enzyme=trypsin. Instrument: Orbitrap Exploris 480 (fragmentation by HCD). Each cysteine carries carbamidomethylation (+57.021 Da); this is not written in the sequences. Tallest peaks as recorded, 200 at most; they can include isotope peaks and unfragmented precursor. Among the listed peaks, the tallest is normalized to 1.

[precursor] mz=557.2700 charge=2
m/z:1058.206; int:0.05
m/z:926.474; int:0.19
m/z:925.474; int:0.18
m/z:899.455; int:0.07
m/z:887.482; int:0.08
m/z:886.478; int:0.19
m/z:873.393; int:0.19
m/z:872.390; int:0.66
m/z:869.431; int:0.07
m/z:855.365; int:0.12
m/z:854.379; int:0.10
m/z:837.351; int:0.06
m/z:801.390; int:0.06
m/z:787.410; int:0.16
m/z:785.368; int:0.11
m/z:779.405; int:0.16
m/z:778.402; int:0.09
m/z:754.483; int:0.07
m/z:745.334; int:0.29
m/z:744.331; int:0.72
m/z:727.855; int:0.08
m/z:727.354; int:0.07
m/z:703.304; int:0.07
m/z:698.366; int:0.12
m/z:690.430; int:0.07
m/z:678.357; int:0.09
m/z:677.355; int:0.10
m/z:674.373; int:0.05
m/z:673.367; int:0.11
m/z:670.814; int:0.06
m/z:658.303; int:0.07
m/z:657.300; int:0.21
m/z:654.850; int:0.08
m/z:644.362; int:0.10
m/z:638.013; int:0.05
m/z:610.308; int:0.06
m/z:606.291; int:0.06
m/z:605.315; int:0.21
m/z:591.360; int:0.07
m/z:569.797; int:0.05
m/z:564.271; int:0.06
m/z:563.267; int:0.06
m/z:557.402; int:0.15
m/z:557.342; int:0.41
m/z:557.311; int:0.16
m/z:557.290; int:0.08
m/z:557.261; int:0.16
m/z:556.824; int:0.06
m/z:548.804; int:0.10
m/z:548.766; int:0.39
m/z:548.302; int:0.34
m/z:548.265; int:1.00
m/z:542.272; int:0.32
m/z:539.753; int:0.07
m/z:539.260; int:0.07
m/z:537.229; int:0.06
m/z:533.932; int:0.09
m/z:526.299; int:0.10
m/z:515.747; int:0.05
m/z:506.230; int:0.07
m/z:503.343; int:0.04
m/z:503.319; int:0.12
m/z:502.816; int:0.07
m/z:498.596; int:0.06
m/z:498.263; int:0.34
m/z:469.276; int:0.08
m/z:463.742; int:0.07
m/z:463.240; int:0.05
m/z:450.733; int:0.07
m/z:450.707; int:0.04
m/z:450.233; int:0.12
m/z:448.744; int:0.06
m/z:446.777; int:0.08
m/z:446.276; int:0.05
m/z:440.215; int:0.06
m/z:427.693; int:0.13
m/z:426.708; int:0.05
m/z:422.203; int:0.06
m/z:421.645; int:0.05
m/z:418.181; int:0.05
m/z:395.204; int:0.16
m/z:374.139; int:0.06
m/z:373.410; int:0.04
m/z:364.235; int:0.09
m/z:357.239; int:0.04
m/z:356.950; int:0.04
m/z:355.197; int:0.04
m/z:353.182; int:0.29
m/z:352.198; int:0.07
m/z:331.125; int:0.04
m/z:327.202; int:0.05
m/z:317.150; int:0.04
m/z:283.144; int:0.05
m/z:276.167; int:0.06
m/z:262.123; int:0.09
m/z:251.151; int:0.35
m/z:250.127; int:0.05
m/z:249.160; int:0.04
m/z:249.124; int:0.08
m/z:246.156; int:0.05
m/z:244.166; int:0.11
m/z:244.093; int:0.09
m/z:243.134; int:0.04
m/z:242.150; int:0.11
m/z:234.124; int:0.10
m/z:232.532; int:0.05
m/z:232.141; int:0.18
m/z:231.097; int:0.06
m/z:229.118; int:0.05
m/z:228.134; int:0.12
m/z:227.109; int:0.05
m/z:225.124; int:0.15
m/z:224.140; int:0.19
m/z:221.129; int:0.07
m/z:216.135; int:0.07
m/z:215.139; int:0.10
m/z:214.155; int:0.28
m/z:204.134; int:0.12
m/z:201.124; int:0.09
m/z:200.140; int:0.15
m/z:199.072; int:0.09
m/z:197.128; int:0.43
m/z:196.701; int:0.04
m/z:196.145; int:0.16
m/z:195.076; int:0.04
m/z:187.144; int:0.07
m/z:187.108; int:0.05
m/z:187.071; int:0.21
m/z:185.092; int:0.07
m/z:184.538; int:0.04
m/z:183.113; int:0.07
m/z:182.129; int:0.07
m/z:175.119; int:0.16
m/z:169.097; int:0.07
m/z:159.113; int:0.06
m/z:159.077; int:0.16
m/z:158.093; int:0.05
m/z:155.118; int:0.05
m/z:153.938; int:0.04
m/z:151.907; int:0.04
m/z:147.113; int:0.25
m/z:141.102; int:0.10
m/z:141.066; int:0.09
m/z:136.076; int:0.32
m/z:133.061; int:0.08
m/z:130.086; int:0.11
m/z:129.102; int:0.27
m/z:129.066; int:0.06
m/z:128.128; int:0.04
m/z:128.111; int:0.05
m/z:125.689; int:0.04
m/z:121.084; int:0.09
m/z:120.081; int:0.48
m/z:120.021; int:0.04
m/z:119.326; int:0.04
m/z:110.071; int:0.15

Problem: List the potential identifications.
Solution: {"QLQSDFYGR": "99%"}

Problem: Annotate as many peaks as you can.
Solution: Imm-F = 120.081, Imm-F 13C = 121.084, Imm-Y = 136.076, y1-NH3 = 158.093, y1 = 175.119, a2 = 214.155, b2-H2O = 224.140, b2-NH3 = 225.124, y2 = 232.141, b2 = 242.150, internal QSD = 331.125, b3-H2O = 352.198, b3-NH3 = 353.182, y3 = 395.204, y7-H2O^2 = 427.693, b4-NH3 = 440.215, y4 = 542.272, parent-H2O^2 = 548.265, parent-H2O^2 13C = 548.766, y5 = 657.300, y5 13C = 658.303, y6 = 744.331, y6 13C = 745.334, y7-H2O = 854.379, y7-NH3 = 855.365, y7 = 872.390, y7 13C = 873.393

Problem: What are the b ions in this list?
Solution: b2.

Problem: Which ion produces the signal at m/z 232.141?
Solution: m/z: 232.141 | Ion: y2 | Description: the last 2 residues (GR), charge 1+

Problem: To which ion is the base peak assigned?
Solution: m/z 548.265 is labelled parent-H2O^2, which refers to the whole peptide after loss of water.

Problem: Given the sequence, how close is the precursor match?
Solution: The mass error is +0.3 ppm, as the calculated m/z is 557.2698.